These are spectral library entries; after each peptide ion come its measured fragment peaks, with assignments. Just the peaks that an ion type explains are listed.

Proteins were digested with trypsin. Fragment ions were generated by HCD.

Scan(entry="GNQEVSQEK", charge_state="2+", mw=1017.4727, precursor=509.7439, msms=[(84.080,10,"immonium K-NH3"),(101.071,34,"immonium Q"),(129.102,19,"y1-H2O+"),(130.086,12,"y1-NH3+"),(147.113,30,"y1+"),(155.045,16,"b2-NH3+"),(172.072,28,"b2+"),(258.145,65,"y2-H2O+"),(276.156,15,"y2+"),(283.105,16,"b3-NH3+"),(300.130,13,"b3+"),(345.144,8,"int(SQE)"),(412.148,12,"b4-NH3+"),(415.207,38,"y7-H2O++"),(424.213,8,"y7++"),(429.176,9,"b4+"),(473.239,6,"y4-H2O+"),(491.248,100,"y4+"),(501.235,7,"precursor-NH3++"),(590.318,59,"y5+"),(701.348,11,"y6-H2O+"),(719.360,43,"y6+"),(830.399,16,"y7-NH3+"),(847.416,11,"y7+")])
Chance of being right: 99%

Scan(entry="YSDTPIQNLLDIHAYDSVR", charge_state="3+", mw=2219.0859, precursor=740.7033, msms=[(136.075,100,"immonium Y"),(223.108,45,"a2+"),(347.170,56,"y6-NH3++"),(361.219,36,"y3+"),(366.132,33,"b3+"),(467.179,34,"b4+"),(480.743,31,"y8++"),(529.256,39,"y9-H2O++"),(710.353,57,"y6+"),(763.407,29,"y13-H2O++"),(763.883,30,"y13-NH3++"),(772.390,31,"y13++"),(847.409,51,"y7+"),(877.465,92,"y15++"),(1075.516,43,"y9+"),(1188.581,41,"y10+")])
Chance of being right: 99%

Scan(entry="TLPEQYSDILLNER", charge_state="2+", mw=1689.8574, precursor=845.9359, msms=[(136.075,21,"immonium Y"),(175.117,24,"y1+"),(187.143,45,"a2+"),(215.136,41,"b2+"),(531.287,36,"y4+"),(644.378,32,"y5+"),(738.873,96,"y12++"),(837.431,35,"precursor-NH3++"),(959.505,68,"y8+"),(1122.565,100,"y9+"),(1250.630,37,"y10+")])
Chance of being right: 99%

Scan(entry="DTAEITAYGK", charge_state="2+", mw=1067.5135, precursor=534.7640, msms=[(86.095,16,"immonium L/I"),(129.102,30,"y1-H2O+"),(136.075,18,"immonium Y"),(147.112,30,"y1+"),(173.092,22,"int(TA)"),(189.086,71,"a2+"),(199.071,61,"b2-H2O+"),(204.132,29,"y2+"),(217.081,30,"b2+"),(270.108,37,"b3-H2O+"),(367.199,34,"y3+"),(417.163,17,"b4+"),(438.234,22,"y4+"),(539.284,65,"y5+"),(631.293,100,"b6+"),(652.364,55,"y6+"),(781.399,54,"y7+"),(852.443,61,"y8+")])
Chance of being right: 99%